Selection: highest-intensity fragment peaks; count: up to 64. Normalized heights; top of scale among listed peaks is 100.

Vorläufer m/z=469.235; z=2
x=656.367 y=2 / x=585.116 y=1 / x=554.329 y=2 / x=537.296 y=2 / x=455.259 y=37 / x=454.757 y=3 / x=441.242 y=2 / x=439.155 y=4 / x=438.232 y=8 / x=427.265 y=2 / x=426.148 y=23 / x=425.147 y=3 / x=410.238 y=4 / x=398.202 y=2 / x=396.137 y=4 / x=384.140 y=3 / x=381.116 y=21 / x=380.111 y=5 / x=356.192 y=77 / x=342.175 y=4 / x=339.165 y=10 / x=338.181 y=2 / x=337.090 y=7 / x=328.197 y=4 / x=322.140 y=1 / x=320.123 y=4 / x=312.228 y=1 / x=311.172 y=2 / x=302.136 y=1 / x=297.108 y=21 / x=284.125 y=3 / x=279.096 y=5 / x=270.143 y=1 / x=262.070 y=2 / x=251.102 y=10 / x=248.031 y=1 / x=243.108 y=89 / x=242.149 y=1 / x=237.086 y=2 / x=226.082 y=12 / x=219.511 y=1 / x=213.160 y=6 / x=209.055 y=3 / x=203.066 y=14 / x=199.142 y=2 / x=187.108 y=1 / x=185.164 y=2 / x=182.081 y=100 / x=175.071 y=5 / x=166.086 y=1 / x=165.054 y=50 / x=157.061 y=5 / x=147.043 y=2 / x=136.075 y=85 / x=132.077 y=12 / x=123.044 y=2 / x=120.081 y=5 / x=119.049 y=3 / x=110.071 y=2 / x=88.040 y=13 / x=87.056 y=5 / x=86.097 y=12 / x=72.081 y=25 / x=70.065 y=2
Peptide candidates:
- NQIVVSDY (99%)
Modifications: none
Molecular formula: C41H64N10O15
Backbone bonds with an ion: 6 of 7
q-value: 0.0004
Organism: Homo sapiens
Measured neutral mass: 936.455 Da
Residues the ladder does not order: N1-Q2
Peaks accounted for:
* 182.08 = y1
* 297.11 = y2
* 384.14 = y3
* 243.11 = b2
* 356.19 = b3
* 455.26 = b4
* 554.33 = b5
* 279.10 = y2-18
* 226.08 = b2-17
* 338.18 = b3-18
* 339.17 = b3-17
* 438.23 = b4-17
* 87.06 = a1
* 328.20 = a3
* 427.27 = a4
* 175.07 = SD-28 internal
* 185.16 = IV-28 internal
* 187.11 = VS internal
* 199.14 = VV internal
* 203.07 = SD internal
* 213.16 = IV internal
* 242.15 = QI internal
* 284.13 = VSD-18 internal
* 302.14 = VSD internal
* 312.23 = IVV internal
* 72.08 = Imm-V
* 86.10 = Imm-L/I
* 88.04 = Imm-D
* 136.08 = Imm-Y

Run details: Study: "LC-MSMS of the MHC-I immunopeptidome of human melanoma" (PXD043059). The sample comes from Homo sapiens. Sample details: extract: MHC class I immunoprecipitated peptides. No protease was added before measurement. Instrument for these spectra: orbitrap.